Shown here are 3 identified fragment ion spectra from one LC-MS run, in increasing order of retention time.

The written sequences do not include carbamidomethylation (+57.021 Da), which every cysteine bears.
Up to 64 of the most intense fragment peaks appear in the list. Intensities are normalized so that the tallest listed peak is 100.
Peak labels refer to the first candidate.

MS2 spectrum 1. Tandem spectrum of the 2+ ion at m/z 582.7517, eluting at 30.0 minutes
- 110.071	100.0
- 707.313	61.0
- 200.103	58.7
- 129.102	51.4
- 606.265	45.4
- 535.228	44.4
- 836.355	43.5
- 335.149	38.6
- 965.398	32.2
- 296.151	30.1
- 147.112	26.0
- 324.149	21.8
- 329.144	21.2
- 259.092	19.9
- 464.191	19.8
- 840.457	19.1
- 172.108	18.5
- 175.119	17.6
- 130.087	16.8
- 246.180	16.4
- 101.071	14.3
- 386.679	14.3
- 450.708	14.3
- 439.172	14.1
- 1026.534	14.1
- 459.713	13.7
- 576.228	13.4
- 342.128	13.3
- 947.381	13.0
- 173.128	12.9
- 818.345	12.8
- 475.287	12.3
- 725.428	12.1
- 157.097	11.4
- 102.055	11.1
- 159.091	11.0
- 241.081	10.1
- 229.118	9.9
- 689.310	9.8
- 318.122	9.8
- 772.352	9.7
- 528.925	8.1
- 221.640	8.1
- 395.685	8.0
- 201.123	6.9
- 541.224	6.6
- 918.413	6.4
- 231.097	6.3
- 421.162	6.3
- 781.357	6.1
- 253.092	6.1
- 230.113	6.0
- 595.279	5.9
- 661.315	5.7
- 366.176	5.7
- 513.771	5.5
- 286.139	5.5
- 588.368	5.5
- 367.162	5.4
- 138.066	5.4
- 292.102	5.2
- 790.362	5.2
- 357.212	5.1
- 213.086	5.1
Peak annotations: 707.31 y6 | 200.10 b2 | 606.27 y5 | 535.23 y4 | 836.36 y7 | 335.15 y2 | 965.40 y8 | 329.14 b3 | 259.09 EE internal | 464.19 y3 | 172.11 a2 | 175.12 y1 | 947.38 y8-H2O | 818.35 y7-H2O | 102.06 imm E | 241.08 EE-H2O internal | 229.12 VE internal | 318.12 y2-NH3 | 201.12 VE-CO internal | 541.22 b5-H2O | 231.10 ET internal | 213.09 ET-H2O internal
Proposed peptide: [Carbamyl]-GVEETAAECR - almost certain, 99%
Precursor error: +1.0 ppm
Explained intensity: 47%
Organism: Homo sapiens
Stretches of unproven order: G1-V2
Probable co-eluting peptide: HWDHLTQVK (2+), giving 147.11 y1 | 246.18 y2 | 439.17 b3 | 475.29 y4 | 576.23 b4 | 588.37 y5 | 689.31 b5 | 725.43 y6 | 790.36 b6 | 840.46 y7 | 1026.53 y8

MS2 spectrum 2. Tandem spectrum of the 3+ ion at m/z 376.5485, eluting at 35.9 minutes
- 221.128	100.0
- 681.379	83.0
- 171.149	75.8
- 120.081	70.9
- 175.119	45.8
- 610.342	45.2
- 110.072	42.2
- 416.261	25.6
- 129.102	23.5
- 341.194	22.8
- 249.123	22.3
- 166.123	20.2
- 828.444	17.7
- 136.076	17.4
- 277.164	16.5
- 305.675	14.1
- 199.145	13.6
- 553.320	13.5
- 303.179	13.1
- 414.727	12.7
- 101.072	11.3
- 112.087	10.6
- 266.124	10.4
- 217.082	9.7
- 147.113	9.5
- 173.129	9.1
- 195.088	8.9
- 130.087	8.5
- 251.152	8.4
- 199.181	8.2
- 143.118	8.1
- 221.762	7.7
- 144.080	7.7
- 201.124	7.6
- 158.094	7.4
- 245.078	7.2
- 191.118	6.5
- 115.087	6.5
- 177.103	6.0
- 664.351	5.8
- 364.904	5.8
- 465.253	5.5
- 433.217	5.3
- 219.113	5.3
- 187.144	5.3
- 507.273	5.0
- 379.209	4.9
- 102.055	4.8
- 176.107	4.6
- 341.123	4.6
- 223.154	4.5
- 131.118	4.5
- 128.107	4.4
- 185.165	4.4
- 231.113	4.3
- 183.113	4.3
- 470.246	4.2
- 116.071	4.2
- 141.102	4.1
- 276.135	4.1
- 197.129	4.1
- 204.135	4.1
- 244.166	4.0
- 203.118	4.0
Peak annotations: 221.13 TF-CO internal | 681.38 y6 | 171.15 a2 | 120.08 imm F | 175.12 y1 | 610.34 y5 | 110.07 imm H | 416.26 y3 | 341.19 y6(2+) | 249.12 TF internal | 828.44 y7 | 277.16 y4(2+) | 305.68 y5(2+) | 199.15 b2 | 553.32 y4 | 303.18 y2 | 414.73 y7(2+) | 101.07 imm Q | 112.09 imm R-NH3 | 266.12 AGH internal | 173.13 VT-CO internal | 195.09 GH internal | 251.15 HL internal | 201.12 VT internal | 158.09 y1-NH3 | 191.12 FA-CO internal | 664.35 y6-NH3 | 465.25 y8(2+) | 219.11 FA internal | 379.21 HLQ internal | 223.15 HL-CO internal | 231.11 TF-H2O internal | 183.11 VT-H2O internal | 276.14 FAG internal
Proposed peptide: VVTFAGHLQR - almost certain, 99%
Precursor error: -0.9 ppm
Explained intensity: 78%
Organism: Homo sapiens
Stretches of unproven order: none

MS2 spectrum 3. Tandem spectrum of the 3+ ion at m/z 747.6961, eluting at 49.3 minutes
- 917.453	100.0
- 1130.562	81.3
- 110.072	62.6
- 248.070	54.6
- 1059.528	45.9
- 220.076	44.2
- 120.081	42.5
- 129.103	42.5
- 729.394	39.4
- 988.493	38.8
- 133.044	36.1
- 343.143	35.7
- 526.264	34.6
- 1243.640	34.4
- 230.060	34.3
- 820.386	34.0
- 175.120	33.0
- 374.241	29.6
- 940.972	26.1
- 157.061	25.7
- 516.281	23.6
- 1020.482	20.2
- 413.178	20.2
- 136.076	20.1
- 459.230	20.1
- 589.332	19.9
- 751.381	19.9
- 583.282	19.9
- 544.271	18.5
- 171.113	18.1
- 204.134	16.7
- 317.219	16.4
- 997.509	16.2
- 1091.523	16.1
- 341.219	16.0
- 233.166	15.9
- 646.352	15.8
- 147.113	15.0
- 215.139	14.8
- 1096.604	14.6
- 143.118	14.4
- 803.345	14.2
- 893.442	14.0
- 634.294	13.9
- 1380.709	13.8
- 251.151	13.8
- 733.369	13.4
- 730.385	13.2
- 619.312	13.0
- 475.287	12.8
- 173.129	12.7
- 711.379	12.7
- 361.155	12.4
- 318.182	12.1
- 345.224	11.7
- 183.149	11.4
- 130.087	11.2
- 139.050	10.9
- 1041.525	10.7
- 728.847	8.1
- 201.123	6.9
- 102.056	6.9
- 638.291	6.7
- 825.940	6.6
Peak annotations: 917.45 y8 | 1130.56 y11 | 110.07 imm H | 248.07 b2 | 1059.53 y10 | 220.08 a2 | 988.49 y9 | 133.04 a1 | 343.14 b3-H2O | 1243.64 y12 | 230.06 b2-H2O | 175.12 y1 | 940.97 y18(2+) | 459.23 y8(2+) | 171.11 AV internal | 997.51 y19(2+) | 215.14 IT internal | 143.12 AV-CO internal | 634.29 y5 | 1380.71 y13 | 251.15 HL internal | 733.37 y6 | 173.13 SI-CO internal | 361.16 b3 | 345.22 y3 | 1041.53 y10-H2O | 201.12 SI internal | 102.06 imm E
Proposed peptide: CSITEAQAHLAAAPSVCEAVR - almost certain, 99%
Precursor error: -0.6 ppm
Explained intensity: 55%
Organism: Homo sapiens
Stretches of unproven order: C1-S2, T4-A8, P14-S15, C17-E18, A19-V20

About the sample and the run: The material is from Homo sapiens. Experimental condition: material: liver tissue; method: LC-MS/MS, Q Exactive HF. Digestion: trypsin. Fragmented using HCD.